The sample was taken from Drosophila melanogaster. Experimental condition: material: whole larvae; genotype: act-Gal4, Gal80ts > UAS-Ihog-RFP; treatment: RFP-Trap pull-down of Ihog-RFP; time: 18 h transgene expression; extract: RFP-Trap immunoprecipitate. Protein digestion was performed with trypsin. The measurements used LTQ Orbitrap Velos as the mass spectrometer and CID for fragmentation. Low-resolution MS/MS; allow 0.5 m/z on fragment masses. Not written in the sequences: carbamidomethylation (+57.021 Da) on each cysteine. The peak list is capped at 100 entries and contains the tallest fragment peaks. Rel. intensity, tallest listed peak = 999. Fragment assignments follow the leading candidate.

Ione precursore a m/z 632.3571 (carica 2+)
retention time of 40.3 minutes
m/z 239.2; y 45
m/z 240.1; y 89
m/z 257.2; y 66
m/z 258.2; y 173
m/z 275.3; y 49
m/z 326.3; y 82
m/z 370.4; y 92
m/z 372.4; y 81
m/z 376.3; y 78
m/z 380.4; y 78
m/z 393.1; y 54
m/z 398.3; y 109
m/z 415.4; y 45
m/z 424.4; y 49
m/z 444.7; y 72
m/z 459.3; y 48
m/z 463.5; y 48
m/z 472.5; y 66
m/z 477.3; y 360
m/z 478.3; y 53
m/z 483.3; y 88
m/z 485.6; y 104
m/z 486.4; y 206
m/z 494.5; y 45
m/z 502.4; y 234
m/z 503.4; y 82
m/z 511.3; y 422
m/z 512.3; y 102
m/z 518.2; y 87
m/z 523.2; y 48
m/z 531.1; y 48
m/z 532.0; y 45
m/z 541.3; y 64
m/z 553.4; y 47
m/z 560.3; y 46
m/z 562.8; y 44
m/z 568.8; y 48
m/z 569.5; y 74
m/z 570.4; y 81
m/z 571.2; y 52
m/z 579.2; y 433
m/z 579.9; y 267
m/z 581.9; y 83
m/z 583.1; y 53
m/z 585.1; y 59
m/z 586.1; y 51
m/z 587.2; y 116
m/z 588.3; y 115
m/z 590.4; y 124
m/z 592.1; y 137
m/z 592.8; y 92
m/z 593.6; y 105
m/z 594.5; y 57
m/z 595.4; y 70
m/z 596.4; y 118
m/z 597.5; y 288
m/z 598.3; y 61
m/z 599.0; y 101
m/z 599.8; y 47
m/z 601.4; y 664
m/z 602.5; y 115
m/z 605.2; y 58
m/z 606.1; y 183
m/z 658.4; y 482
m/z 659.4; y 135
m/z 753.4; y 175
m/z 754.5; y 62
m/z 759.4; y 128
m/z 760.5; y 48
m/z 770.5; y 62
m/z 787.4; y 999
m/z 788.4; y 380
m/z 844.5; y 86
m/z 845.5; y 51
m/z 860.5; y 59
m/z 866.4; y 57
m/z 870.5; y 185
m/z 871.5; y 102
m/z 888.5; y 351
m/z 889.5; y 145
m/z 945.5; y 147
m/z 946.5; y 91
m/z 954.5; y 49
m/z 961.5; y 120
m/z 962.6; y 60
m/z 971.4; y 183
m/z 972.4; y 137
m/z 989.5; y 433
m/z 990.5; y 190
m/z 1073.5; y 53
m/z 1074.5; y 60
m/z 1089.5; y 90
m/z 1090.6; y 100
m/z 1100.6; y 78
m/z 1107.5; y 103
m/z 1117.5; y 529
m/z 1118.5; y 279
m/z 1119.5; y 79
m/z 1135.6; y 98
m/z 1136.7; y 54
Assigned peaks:
| m/z | ion |
|---|---|
| 376.3 | y3 |
| 398.3 | b3 |
| 459.3 | y4-H2O |
| 477.3 | y4 |
| 478.3 | y4 isotope |
| 483.3 | a4 |
| 511.3 | b4 |
| 512.3 | b4 isotope |
| 658.4 | b5 |
| 659.4 | b5 isotope |
| 753.4 | y6 |
| 754.5 | y6 isotope |
| 759.4 | a6 |
| 770.5 | b6-NH3 |
| 787.4 | b6 |
| 788.4 | b6 isotope |
| 866.4 | y7 |
| 870.5 | b7-H2O |
| 871.5 | b7-H2O isotope |
| 888.5 | b7 |
| 889.5 | b7 isotope |
| 971.4 | b8-H2O |
| 972.4 | b8-H2O isotope |
| 989.5 | b8 |
| 990.5 | b8 isotope |
| 1090.6 | y9-NH3 |
| 1100.6 | b9-NH3 |
| 1107.5 | y9 |
| 1117.5 | b9 |
| 1118.5 | b9 isotope |
Best candidate: RQILFETTQK
Certainty: very strong
Mods: none
Formula: C56H94N16O17
Intensity explained: 48%
Cleavages seen: 8 of 9
Protein match: Apolipophorins (apolpp, Q9V496)
Observed mass: 1262.700 Da
Stretches of unproven order: Q2-I3